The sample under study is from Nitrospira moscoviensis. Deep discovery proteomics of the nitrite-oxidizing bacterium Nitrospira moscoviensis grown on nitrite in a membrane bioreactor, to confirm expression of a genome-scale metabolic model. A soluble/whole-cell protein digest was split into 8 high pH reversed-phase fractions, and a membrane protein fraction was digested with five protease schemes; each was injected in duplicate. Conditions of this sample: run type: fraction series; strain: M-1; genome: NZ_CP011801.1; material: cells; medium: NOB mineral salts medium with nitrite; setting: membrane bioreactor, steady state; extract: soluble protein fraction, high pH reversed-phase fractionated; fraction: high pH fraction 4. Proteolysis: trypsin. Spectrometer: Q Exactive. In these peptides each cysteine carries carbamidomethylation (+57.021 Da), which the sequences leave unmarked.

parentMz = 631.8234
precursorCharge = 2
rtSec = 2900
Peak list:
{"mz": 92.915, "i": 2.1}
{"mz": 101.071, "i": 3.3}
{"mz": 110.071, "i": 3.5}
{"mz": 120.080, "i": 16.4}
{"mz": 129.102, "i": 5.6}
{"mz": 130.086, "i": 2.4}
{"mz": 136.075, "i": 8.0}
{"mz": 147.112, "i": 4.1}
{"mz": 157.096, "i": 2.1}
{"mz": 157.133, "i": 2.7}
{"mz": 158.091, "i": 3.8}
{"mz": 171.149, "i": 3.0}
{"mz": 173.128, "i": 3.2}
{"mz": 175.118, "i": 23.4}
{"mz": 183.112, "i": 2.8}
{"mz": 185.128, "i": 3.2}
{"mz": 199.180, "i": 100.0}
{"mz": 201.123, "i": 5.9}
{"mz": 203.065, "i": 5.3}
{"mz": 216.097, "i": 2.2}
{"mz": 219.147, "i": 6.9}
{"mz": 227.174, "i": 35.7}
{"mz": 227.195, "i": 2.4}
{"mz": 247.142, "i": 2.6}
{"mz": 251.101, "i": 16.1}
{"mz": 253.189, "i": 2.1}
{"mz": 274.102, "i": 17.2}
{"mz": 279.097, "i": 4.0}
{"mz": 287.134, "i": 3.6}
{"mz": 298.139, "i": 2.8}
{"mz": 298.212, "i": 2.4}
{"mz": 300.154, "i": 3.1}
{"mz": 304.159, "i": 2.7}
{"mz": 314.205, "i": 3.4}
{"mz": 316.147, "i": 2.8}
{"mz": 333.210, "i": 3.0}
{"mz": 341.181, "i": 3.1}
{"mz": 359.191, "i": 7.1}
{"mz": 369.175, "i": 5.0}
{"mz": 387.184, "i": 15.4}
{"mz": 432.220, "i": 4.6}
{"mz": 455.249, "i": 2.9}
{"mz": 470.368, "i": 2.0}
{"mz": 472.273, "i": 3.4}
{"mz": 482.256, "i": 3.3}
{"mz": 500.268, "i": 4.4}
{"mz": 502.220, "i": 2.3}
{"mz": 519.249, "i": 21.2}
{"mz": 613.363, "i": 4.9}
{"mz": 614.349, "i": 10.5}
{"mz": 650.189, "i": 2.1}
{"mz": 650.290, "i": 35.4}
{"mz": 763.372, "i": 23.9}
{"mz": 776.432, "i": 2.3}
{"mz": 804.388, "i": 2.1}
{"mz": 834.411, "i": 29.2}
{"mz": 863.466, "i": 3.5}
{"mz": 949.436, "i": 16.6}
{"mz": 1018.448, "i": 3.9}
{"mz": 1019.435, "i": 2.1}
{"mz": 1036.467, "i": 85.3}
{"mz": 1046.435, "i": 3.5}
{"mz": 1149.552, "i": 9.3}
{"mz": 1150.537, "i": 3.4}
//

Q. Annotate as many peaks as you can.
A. y1 175.118, y2 304.159, y3 432.220, y4 519.249, y5 650.290, y6 763.372, y7 834.411, y8 949.436, y9 1036.467, y10 1149.552, b2 227.174, b3 314.205, b5 500.268, y1-NH3 158.091, y2-NH3 287.134, y4-NH3 502.220, y9-H2O 1018.448, y9-NH3 1019.435, b5-H2O 482.256, a2 199.180, a5 472.273, int. AL-CO 157.133, int. LS-CO 173.128, int. LS-H2O 183.112, int. AL 185.128, int. LS 201.123, int. SD 203.065, int. SQ 216.097, int. SDA 274.102, int. LSD-H2O 298.139, int. DAL 300.154, int. LSD 316.147, int. LSDA 387.184, Q immonium 101.071

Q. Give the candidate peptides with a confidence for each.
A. ILSDALMSQER [secure]